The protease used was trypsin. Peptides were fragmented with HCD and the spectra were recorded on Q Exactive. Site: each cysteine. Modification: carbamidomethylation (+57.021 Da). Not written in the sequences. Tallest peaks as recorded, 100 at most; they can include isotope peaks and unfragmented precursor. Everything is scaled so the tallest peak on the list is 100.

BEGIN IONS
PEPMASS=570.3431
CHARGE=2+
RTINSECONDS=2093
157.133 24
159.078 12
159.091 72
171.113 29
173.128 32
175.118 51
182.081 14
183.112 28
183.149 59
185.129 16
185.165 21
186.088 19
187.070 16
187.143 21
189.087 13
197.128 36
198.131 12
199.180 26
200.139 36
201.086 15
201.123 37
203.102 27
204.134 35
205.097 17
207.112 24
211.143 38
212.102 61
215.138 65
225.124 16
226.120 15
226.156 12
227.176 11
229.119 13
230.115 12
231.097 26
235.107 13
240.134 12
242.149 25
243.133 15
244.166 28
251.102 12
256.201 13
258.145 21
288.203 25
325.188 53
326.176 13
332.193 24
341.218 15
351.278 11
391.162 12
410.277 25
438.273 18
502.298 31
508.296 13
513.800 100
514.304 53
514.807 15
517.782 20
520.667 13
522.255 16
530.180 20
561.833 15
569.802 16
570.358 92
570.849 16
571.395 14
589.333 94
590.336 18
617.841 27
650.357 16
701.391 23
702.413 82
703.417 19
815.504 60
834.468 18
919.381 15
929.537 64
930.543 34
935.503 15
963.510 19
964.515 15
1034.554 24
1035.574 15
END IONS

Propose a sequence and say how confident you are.
LPNLLSGLQGK
Match probability: 99%

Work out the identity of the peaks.
  183.149 a2
  204.134 y2
  211.143 b2
  240.134 LSG-H2O internal
  258.145 LSG internal
  325.188 b3
  332.193 y3
  341.218 NLL internal
  410.277 a4
  438.273 b4
  502.298 y5
  513.800 y10(2+)
  514.304 y10(2+) isotope
  514.807 y10(2+) 2nd isotope
  561.833 p-NH3(2+)
  589.333 y6
  590.336 y6 isotope
  702.413 y7
  703.417 y7 isotope
  815.504 y8
  929.537 y9
  930.543 y9 isotope

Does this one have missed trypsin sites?
None were missed.